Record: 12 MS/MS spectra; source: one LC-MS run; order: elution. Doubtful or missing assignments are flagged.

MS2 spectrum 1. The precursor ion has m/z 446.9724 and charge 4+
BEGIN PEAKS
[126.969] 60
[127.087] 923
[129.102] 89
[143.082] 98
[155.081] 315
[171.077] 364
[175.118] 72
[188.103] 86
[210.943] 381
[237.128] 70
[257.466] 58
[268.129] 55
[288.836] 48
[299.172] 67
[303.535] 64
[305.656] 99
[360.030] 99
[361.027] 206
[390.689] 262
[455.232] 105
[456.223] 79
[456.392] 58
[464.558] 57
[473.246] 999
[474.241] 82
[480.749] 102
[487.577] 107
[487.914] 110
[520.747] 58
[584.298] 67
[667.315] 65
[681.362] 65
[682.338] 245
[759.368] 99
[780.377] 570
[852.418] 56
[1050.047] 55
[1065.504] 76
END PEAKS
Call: GPP(+15.99)GPP(+15.99)GKDGLP(+15.99)GHP(+15.99)GQR
Assignment confidence: 70%
Labelled peaks: {"y(1)": 175.118, "y(4)": 473.246, "y(4)++": 237.128, "y(5)++": 305.656, "y(6)": 667.315, "y(7)": 780.377, "y(7)++": 390.689, "y(10)": 1065.504, "y(13)++": 682.338, "y(13)+++": 455.232, "y(14)+++": 487.577, "y(15)++": 759.368, "b(2)": 155.081, "b(3)": 268.129, "y(4)-NH3": 456.223, "a(2)": 127.087, "P(+15.99)G-CO internal": 143.082, "P(+15.99)G internal": 171.077, "P(+15.99)GK internal": 299.172, "y(14)+++ M+1": 487.914}

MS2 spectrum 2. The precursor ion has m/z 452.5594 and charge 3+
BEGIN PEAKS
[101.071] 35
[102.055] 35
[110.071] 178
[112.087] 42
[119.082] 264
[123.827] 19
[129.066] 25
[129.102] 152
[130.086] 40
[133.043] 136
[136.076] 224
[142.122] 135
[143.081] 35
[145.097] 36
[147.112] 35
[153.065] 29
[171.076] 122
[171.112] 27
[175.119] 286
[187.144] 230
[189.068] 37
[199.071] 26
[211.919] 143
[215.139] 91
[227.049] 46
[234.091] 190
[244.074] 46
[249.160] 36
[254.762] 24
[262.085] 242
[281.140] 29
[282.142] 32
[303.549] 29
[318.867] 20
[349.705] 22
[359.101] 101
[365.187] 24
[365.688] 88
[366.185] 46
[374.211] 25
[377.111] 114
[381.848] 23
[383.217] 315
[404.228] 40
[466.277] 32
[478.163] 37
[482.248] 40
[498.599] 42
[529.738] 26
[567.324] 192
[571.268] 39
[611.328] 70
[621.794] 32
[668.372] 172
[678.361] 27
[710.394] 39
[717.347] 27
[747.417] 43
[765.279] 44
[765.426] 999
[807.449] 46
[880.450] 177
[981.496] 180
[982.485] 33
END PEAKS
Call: ITC(+57.02)TDPTTYKR
Assignment confidence: 99%
Modified residues: carbamidomethylation on C3
Organism: Homo sapiens
Labelled peaks: {"y(1)": 175.119, "y(3)": 466.277, "y(4)": 567.324, "y(5)": 668.372, "y(6)": 765.426, "y(6)++": 383.217, "y(7)": 880.450, "y(8)": 981.496, "y(9)++": 571.268, "y(10)++": 621.794, "b(2)": 215.139, "y(6)-H2O": 747.417, "y(6)-H2O++": 374.211, "y(8)-H2O++": 482.248, "a(2)": 187.144, "TC(+57.02)-CO internal": 234.091, "TC(+57.02)-H2O internal": 244.074, "TC(+57.02) internal": 262.085, "C(+57.02)TD-H2O internal": 359.101, "C(+57.02)TD internal": 377.111, "TC(+57.02)TD internal": 478.163, "imm. R-NH3": 112.087, "imm. C(cam)": 133.043, "imm. Y": 136.076}

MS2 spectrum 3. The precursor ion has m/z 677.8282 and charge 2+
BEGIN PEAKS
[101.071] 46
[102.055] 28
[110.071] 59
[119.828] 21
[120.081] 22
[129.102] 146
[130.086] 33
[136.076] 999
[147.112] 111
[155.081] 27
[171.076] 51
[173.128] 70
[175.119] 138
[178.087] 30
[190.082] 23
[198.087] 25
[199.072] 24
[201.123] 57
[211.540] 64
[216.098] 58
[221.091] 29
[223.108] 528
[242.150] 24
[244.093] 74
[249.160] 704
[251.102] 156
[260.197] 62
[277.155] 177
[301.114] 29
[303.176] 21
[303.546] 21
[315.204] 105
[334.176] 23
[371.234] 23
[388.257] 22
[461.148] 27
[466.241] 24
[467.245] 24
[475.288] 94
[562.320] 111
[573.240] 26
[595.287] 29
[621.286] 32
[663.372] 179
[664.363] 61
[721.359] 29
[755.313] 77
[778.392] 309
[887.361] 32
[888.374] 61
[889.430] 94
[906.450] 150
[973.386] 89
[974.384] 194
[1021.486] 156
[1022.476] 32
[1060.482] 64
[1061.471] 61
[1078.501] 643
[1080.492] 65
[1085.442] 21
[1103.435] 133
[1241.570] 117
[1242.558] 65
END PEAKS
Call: IYGN(+0.98)QDTSSQLK
Assignment confidence: 98%
Modified residues: deamidation on N4
Organism: Homo sapiens
Labelled peaks: {"y(1)": 147.112, "y(2)": 260.197, "y(3)": 388.257, "y(4)": 475.288, "y(5)": 562.320, "y(6)": 663.372, "y(7)": 778.392, "y(8)": 906.450, "y(9)": 1021.486, "y(10)": 1078.501, "y(11)": 1241.570, "y(11)++": 621.286, "b(2)": 277.155, "b(3)": 334.176, "y(1)-H2O": 129.102, "y(1)-NH3": 130.086, "y(3)-NH3": 371.234, "y(8)-NH3": 889.430, "y(10)-H2O": 1060.482, "y(10)-NH3": 1061.471, "a(2)": 249.160, "SQ-H2O internal": 198.087, "SQ internal": 216.098, "YG internal": 221.091, "QL internal": 242.150, "N(+0.98)Q internal": 244.093, "GN(+0.98)Q internal": 301.114, "imm. Q": 101.071, "imm. Y": 136.076}

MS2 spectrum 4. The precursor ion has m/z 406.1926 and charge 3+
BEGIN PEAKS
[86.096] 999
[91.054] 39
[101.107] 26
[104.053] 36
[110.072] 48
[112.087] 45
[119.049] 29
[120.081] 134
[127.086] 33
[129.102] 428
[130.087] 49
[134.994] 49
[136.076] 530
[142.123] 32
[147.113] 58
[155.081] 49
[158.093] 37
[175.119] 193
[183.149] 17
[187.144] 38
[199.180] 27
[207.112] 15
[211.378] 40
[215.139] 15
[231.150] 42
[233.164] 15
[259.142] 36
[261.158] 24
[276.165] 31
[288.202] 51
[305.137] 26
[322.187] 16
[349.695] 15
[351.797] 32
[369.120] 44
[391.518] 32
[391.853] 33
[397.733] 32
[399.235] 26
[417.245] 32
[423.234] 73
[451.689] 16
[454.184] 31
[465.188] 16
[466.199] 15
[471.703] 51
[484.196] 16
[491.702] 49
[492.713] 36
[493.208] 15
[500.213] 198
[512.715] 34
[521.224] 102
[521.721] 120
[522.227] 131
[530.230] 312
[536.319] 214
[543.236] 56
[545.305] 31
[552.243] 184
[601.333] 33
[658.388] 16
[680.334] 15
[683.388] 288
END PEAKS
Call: ITAQGQYELR and a calcium ion in place of two protons (+37.947 Da), position not fixed by the fragments
Assignment confidence: 30%
Labelled peaks: {"y(1)": 175.119, "y(2)": 288.202, "y(7)++": 466.199, "y(9)++": 552.243, "b(2)": 215.139, "y(1)-NH3": 158.093, "y(8)-H2O++": 492.713, "y(8)-NH3++": 493.208, "y(9)-H2O++": 543.236, "a(2)": 187.144, "imm. L/I": 86.096, "imm. R-NH3": 112.087, "imm. Y": 136.076}

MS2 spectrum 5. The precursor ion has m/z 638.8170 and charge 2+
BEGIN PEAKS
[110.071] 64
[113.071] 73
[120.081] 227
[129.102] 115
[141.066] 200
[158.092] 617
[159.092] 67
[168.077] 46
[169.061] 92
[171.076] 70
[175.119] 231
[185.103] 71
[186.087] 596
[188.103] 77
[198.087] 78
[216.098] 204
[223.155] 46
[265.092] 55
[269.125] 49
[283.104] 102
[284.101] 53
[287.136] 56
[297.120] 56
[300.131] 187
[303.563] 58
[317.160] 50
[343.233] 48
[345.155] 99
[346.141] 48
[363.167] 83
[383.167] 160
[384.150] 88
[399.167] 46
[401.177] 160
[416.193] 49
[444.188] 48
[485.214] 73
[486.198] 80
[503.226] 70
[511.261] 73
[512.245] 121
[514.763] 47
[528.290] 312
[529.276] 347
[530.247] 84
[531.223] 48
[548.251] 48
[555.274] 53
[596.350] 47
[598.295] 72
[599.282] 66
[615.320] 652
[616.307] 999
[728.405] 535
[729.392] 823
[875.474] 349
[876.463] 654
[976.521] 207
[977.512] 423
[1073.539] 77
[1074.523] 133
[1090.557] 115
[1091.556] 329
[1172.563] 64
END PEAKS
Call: NANTFISPQQ(+0.98)R
Assignment confidence: 80%
Could also be: NANTFISPQ(+0.98)QR (confidence 15%)
The peaks do not settle the modification site.
Organism: Homo sapiens
Labelled peaks under the best match: {"y(1)": 175.119, "y(4)": 529.276, "y(5)": 616.307, "y(6)": 729.392, "y(7)": 876.463, "y(8)": 977.512, "y(9)": 1091.556, "b(2)": 186.087, "b(3)": 300.131, "b(4)": 401.177, "b(5)": 548.251, "y(2)-NH3": 287.136, "y(4)-H2O": 511.261, "y(4)-NH3": 512.245, "y(5)-H2O": 598.295, "y(5)-NH3": 599.282, "y(9)-H2O": 1073.539, "y(9)-NH3": 1074.523, "b(2)-H2O": 168.077, "b(2)-NH3": 169.061, "b(3)-NH3": 283.104, "b(4)-H2O": 383.167, "b(4)-NH3": 384.150, "b(5)-NH3": 531.223, "a(2)": 158.092, "NT-CO internal": 188.103, "NT-H2O internal": 198.087, "NT internal": 216.098, "NTF-H2O internal": 345.155, "NTF internal": 363.167, "imm. F": 120.081}

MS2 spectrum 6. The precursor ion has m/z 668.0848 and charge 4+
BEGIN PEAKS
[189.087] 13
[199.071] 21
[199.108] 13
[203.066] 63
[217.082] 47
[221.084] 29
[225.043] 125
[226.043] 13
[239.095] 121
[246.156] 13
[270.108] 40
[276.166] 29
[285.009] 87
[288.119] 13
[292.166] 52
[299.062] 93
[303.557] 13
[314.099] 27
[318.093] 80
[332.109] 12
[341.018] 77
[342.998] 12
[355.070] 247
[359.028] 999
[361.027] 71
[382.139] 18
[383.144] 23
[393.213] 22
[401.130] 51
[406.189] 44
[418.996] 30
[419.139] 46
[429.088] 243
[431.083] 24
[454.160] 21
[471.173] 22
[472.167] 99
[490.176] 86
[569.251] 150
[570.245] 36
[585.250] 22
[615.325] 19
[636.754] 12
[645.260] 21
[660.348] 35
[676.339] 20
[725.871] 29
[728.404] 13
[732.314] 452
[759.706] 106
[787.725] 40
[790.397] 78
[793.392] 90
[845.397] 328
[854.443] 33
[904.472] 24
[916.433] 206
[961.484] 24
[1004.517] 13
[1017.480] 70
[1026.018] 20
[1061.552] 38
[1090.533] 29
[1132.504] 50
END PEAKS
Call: N(+0.98)SLYLQMSKVRSEDTALYYC(+57.02)AR
Assignment confidence: 45%
Could also be: NSLYLQMSKVRSEDTALYYC(+57.02)AR via the M+1 peak (confidence 45%)
A deamidated peptide is hard to tell from a heavier isotope of the unmodified one.
Labelled peaks under the best match: {"y(2)": 246.156, "y(3)": 406.189, "y(4)": 569.251, "y(5)": 732.314, "y(6)": 845.397, "y(7)": 916.433, "y(8)": 1017.480, "y(9)": 1132.504, "b(2)": 203.066, "DTA-H2O internal": 270.108, "DTA internal": 288.119, "SED-H2O internal": 314.099, "SED internal": 332.109}

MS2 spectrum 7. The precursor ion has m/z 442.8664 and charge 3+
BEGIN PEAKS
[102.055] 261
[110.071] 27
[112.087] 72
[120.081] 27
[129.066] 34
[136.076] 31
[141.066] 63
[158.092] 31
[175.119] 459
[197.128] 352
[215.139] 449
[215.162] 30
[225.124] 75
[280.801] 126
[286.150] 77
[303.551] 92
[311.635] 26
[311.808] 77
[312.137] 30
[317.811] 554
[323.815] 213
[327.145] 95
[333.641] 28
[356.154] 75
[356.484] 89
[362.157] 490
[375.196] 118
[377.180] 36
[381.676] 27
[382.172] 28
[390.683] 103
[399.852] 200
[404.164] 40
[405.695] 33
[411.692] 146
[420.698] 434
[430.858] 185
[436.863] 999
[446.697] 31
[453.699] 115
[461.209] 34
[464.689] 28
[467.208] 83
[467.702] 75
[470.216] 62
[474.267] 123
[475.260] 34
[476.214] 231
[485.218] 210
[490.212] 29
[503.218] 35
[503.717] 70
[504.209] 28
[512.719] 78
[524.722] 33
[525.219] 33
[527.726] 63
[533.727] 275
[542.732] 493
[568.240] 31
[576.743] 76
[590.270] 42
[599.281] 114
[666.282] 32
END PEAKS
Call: unassigned

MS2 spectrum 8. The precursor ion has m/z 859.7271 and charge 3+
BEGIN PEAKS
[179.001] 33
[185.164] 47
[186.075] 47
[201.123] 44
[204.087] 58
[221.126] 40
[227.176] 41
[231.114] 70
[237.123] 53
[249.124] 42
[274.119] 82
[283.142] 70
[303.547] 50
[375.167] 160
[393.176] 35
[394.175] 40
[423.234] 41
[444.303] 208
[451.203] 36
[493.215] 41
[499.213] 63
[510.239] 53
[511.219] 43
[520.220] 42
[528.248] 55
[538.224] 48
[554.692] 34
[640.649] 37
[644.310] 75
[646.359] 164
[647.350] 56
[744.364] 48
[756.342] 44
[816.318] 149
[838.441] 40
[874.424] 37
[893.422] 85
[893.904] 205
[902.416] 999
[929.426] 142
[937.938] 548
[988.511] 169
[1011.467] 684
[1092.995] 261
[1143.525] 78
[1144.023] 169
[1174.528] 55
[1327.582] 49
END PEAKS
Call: GSFTYFAP(+15.99)SNEAWDNLDSDIRR
Assignment confidence: 25%
Could also be: GSFTYFAPSNEAW(+15.99)DNLDSDIRR (confidence 10%)
The peaks do not settle the modification site.
Labelled peaks under the best match: {"y(3)": 444.303, "y(5)": 646.359, "y(8)": 988.511, "y(15)++": 902.416, "y(16)++": 937.938, "y(17)++": 1011.467, "y(18)++": 1092.995, "y(19)++": 1143.525, "b(4)": 393.176, "y(6)-NH3": 744.364, "y(15)-H2O++": 893.422, "y(15)-NH3++": 893.904, "y(16)-NH3++": 929.426, "b(3)-H2O": 274.119, "b(4)-H2O": 375.167, "b(5)-H2O": 538.224, "b(7)-H2O": 756.342, "FT-CO internal": 221.126, "FT-H2O internal": 231.114, "FT internal": 249.124, "y(19)++ M+1": 1144.023}

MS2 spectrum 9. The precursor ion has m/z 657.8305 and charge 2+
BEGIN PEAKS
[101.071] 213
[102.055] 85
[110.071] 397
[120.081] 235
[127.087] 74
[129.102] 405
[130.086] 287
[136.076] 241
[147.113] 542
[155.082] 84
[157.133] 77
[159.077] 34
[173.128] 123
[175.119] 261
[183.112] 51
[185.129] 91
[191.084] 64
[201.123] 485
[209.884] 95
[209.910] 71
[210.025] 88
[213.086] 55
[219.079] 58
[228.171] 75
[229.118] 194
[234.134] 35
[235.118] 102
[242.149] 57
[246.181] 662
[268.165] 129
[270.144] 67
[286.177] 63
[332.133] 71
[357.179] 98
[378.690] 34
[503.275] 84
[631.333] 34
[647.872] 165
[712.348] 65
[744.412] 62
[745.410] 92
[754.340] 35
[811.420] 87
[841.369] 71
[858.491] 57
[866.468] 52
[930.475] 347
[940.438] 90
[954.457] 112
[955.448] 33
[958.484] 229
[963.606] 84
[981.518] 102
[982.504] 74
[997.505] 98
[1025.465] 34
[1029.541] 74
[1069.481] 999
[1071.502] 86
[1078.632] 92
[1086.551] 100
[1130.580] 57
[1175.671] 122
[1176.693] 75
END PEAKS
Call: not identified

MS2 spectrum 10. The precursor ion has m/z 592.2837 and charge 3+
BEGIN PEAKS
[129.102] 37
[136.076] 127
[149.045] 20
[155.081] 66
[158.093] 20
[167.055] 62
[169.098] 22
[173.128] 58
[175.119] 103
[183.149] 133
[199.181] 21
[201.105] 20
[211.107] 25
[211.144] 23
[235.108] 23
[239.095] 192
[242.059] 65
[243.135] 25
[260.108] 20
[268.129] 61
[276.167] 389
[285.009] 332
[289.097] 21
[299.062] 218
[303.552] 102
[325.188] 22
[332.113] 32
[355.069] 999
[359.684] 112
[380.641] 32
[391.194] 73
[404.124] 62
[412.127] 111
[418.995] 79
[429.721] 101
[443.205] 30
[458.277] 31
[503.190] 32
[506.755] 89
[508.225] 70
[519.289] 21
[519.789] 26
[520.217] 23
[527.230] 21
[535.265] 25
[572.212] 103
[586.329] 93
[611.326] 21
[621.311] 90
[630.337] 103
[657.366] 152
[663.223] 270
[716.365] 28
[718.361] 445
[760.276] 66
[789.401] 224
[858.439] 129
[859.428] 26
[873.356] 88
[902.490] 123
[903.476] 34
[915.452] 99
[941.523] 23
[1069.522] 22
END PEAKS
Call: VC(+57.02)QDC(+57.02)PLLAPLN(+0.98)DTR via the M+2 peak
Assignment confidence: 90%
Modified residues: carbamidomethylation on C2, carbamidomethylation on C5 and deamidation on N12
Organism: Homo sapiens
Labelled peaks: {"y(1)": 175.119, "y(2)": 276.167, "y(3)": 391.194, "b(2)": 260.108, "b(4)": 503.190, "b(5)": 663.223, "b(6)": 760.276, "b(7)": 873.356, "y(1)-NH3": 158.093}

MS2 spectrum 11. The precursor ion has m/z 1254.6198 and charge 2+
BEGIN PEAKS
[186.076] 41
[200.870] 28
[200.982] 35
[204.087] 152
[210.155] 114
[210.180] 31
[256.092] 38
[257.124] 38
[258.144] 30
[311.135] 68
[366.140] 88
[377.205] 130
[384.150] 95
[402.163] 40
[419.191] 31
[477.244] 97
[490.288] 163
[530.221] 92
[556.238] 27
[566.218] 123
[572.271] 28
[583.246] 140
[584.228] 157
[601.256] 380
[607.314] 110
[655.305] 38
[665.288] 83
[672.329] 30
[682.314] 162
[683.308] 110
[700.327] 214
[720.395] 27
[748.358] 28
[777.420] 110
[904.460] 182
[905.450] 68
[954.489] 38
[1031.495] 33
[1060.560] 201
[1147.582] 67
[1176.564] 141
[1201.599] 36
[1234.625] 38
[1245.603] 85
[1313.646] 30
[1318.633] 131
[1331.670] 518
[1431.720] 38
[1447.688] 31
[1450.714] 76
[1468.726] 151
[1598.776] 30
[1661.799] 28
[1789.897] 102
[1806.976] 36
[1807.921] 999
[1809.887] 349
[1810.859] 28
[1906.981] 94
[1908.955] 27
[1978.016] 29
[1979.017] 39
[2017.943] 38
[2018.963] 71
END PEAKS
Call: DGTQQAVPLEHPSSPW(+3.99)GLNLTEK
Assignment confidence: 35%
Labelled peaks: {"y(3)": 377.205, "y(4)": 490.288, "y(14)": 1598.776, "y(17)++": 954.489, "y(18)": 1979.017, "b(4)": 402.163, "b(5)": 530.221, "b(6)": 601.256, "b(7)": 700.327, "b(11)": 1176.564, "b(14)": 1447.688, "b(19)": 2018.963, "y(2)-H2O": 258.144, "b(3)-H2O": 256.092, "b(4)-H2O": 384.150, "b(6)-H2O": 583.246, "b(6)-NH3": 584.228, "b(7)-H2O": 682.314, "b(7)-NH3": 683.308, "a(7)": 672.329, "precursor-H2O++": 1245.603, "PLEH internal": 477.244}

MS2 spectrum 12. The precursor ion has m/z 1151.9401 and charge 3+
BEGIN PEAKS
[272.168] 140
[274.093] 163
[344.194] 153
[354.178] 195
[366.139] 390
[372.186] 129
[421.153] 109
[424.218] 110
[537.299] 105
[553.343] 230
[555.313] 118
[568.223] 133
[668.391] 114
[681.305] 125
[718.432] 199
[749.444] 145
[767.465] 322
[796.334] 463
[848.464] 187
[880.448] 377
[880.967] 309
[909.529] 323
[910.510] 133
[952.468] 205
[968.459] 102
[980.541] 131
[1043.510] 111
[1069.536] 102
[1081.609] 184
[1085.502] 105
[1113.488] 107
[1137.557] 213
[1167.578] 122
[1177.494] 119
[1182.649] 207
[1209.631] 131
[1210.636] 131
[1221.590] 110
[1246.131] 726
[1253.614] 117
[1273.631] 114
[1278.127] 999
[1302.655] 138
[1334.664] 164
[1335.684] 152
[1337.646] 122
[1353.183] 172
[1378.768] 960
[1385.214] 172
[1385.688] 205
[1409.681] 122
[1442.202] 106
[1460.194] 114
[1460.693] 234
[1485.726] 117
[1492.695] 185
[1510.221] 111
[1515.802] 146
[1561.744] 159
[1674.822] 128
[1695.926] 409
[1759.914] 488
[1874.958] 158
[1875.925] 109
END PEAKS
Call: VLLGTSLTIPC(+57.02)YFIDPM(+15.99)HPVTTAPSTAPLAPR via the M+1 peak
Assignment confidence: 55%
Could also be: VLLGTSLTIPC(+57.02)YFIDP(+15.99)MHPVTTAPSTAPLAPR via the M+1 peak (confidence 35%)
The peaks do not settle the modification site.
Organism: Homo sapiens
Labelled peaks under the best match: {"y(2)": 272.168, "y(5)": 553.343, "y(9)": 909.529, "y(10)": 980.541, "y(11)": 1081.609, "y(12)": 1182.649, "y(14)": 1378.768, "y(15)": 1515.802, "y(17)": 1759.914, "y(17)++": 880.448, "y(18)": 1874.958, "y(23)++": 1278.127, "y(24)++": 1334.664, "y(25)++": 1385.214, "y(17)-CH4SO": 1695.926, "y(17)-CH4SO++": 848.464, "y(23)-CH4SO++": 1246.131, "y(25)-CH4SO++": 1353.183, "b(8)-H2O": 767.465, "PC(+57.02)Y internal": 421.153, "PC(+57.02)YF internal": 568.223, "PC(+57.02)YFI internal": 681.305, "PC(+57.02)YFID internal": 796.334}

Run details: Species: Homo sapiens. Human aortic valve leaflets from heart transplant donors (controls) and from patients with calcific aortic valve disease, the latter split into noncalcified and calcified regions, were profiled by extracellular matrix proteomics to study hyalectan remodelling. This dataset holds the guanidine hydrochloride (core matrisome) extracts. Sample conditions: material: aortic valve leaflet; extract: 4 M guanidine hydrochloride extract (core matrisome), deglycosylated. Protease: trypsin. Acquisition: HCD on Q Exactive HF.